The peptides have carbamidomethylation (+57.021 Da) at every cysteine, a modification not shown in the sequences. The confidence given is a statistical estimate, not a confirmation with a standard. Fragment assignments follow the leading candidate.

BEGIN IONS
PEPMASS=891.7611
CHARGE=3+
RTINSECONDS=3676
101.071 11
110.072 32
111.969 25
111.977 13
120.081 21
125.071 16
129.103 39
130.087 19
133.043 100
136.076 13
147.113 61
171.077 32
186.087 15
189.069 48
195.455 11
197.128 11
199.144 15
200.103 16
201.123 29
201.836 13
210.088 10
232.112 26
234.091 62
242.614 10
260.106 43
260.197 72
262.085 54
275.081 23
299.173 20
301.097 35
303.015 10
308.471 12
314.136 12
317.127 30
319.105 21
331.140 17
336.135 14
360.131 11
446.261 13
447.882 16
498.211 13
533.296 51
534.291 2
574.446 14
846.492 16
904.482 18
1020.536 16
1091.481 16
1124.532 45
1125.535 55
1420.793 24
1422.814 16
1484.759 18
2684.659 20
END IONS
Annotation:
* 133.043 = a1
* 260.197 = y2
* 234.091 = a2
* 147.113 = y1
* 262.085 = b2
* 533.296 = y5
* 260.106 = internal VC
* 129.103 = y1-H2O
* 301.097 = b3-H2O
* 110.072 = Imm-H
* 317.127 = internal CGV
* 201.123 = internal LS
* 232.112 = internal VC-CO
* 275.081 = internal GCG
* 319.105 = b3
* 299.173 = internal VAQ
* 130.087 = y1-NH3
* 200.103 = internal AQ
* 846.492 = y8
* 446.261 = y4
* 101.071 = Imm-Q
* 360.131 = internal AQC
Shortlist: {"CTGCGVCVAQCPQHVLSLISADLK": 0.90}
Error: +2.7 ppm; Intensity explained: 57%; Backbone bonds with an ion: 7 of 23; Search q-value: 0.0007; Protein: Ion-translocating oxidoreductase complex subunit B (rnfB, S5ZVM8); Position in protein: 173-196

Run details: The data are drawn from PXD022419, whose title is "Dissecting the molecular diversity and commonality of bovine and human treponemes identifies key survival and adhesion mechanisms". The sample: organism: Treponema pedis; material: cell pellet. Peptides were produced with trypsin as the protease. Mass spectrometer used: Q Exactive.